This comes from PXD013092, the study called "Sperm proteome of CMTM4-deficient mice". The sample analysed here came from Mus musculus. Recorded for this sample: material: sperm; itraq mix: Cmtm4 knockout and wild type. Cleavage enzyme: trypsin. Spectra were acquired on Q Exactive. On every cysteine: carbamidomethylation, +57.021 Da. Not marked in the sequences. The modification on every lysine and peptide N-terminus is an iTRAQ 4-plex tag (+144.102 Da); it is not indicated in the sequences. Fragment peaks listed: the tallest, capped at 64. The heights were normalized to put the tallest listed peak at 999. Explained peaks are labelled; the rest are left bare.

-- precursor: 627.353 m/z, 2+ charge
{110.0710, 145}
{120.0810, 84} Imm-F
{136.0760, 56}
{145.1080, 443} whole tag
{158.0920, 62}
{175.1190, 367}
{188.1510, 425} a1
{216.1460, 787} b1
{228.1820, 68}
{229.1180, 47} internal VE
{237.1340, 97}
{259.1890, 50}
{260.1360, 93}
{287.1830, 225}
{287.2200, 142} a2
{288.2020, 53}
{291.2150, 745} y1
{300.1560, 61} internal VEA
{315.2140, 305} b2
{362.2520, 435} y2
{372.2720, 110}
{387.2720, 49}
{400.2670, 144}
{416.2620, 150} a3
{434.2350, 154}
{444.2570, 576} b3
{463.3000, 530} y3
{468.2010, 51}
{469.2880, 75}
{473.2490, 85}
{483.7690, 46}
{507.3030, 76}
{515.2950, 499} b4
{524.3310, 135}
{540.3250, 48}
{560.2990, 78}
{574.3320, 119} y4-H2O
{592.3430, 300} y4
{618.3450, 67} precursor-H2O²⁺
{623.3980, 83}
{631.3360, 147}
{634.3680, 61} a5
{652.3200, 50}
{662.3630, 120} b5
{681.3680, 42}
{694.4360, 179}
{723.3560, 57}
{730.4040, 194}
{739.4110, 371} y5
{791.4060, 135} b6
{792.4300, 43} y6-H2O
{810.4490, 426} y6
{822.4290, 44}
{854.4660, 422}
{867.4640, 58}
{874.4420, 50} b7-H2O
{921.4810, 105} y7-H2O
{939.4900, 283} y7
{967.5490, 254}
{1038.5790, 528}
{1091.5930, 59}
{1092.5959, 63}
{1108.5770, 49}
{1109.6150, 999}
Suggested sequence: AVEAFETAK
Probability: 99%
Also possible: n/a
Intensity explained: 57% | Backbone bonds with an ion: 8 of 8 | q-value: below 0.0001 | Protein's organism: Mus musculus | Order taken from the database: none